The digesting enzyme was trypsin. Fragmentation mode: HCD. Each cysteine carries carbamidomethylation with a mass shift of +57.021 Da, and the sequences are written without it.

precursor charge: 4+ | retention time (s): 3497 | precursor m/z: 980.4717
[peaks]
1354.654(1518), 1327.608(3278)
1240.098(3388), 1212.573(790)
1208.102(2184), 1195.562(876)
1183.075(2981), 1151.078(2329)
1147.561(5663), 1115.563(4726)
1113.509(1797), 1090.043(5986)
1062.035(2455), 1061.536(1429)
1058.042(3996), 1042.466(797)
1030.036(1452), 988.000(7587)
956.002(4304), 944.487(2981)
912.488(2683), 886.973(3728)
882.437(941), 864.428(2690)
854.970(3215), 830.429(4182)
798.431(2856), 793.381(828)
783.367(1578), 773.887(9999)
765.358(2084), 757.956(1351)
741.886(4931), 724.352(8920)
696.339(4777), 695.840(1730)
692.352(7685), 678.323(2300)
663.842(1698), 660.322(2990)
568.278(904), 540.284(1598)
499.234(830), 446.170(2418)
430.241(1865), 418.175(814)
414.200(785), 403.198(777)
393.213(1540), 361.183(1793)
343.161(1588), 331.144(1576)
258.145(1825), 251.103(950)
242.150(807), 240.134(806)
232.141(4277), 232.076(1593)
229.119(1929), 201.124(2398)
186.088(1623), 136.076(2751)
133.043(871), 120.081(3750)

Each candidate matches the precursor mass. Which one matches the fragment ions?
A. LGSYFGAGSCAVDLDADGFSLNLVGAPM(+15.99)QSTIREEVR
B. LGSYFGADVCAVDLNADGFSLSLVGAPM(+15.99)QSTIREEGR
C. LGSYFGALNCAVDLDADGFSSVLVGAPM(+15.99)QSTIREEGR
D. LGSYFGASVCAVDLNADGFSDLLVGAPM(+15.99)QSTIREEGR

D; LGSYFGASVCAVDLNADGFSDLLVGAPM(+15.99)QSTIREEGR.

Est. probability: 99%
Annotation: 773.887: y14^2+, 724.352: y13^2+, 692.352: y13-CH4SO^2+, 988.000: y18^2+, 1090.043: y20^2+, 1147.561: y21^2+, 741.886: y14-CH4SO^2+, 696.339: b7, 1115.563: y21-CH4SO^2+, 956.002: y18-CH4SO^2+, 232.141: y2, 830.429: y15^2+, 1058.042: y20-CH4SO^2+, 120.081: immonium F, 886.973: y16^2+, 1240.098: y23^2+, 1327.608: b13, 854.970: y16-CH4SO^2+, 660.322: y11^2+, 944.487: y17^2+, 1183.075: y22^2+, 798.431: y15-CH4SO^2+, 136.076: immonium Y, 864.428: b9-H2O, 912.488: y17-CH4SO^2+, 1062.035: y19^2+ isotope, 446.170: int CAVD, 201.124: int DL-CO, 1151.078: y22-CH4SO^2+, 678.323: b7-H2O, 1208.102: y23-CH4SO^2+, 765.358: b8-H2O, 229.119: int DL, 258.145: b3, 1113.509: b11, 361.183: y3, 695.840: y12^2+, 663.842: y12-CH4SO^2+, 186.088: int NA, 540.284: a5, 232.076: int CA, 343.161: int DLN, 783.367: b8, 331.144: int VCA, 1061.536: y19^2+, 251.103: int SY, 882.437: b9, 568.278: b5, 133.043: immonium C(cam), 418.175: int ASVC, 240.134: b3-H2O, 1042.466: b10, 1212.573: b12, 414.200: int DLNA, 403.198: b4-H2O